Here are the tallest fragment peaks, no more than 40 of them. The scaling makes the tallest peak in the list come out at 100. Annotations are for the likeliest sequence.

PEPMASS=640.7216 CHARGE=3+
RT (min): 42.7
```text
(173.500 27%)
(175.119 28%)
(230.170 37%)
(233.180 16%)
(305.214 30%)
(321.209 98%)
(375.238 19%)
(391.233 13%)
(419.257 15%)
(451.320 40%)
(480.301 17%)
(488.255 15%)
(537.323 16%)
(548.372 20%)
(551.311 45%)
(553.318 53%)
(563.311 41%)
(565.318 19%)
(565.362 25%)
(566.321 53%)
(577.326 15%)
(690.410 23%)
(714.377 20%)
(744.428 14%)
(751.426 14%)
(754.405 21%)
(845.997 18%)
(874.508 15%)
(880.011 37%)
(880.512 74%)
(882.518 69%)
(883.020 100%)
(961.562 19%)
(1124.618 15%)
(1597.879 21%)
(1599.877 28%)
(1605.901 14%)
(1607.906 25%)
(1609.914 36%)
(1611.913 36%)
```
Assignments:
- 451.32: y1 +K[TMTpro]
- 565.36: y3 +GG
- 751.43: y5 +GE
- 961.56: y7 +PL
- 419.26: b1 +[TMTpro]-N
- 577.33: b3 +AS
- 690.41: b4 +L
- 480.30: b6(2+) +IR
- 305.21: tag ion
Top hit: [TMTpro]-NASLIRPLGEGGK[TMTpro] [0.90]
PTMs: a TMTpro tag on the N-terminus and a TMTpro tag on K13
Chemical formula: C72[13C]14H148N20[15N]4O24
Error: -1.0 ppm
Bond coverage: 7 of 12
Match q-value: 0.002
Measured neutral mass: 1919.143 Da
Order not fixed by the main ion series: A2-S3, I5-R6, P7-L8, G9-E10

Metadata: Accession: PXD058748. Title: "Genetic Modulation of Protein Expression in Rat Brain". Source species: Rattus norvegicus. Whole brain lysed in urea, Lys-C and trypsin digestion, 11-plex or 16-plex TMT labelling, offline basic reversed-phase fractionation, acidic LC-MS/MS on Orbitrap Fusion. Experimental condition: material: whole brain. Enzyme: trypsin. Acquisition: HCD on Orbitrap Fusion.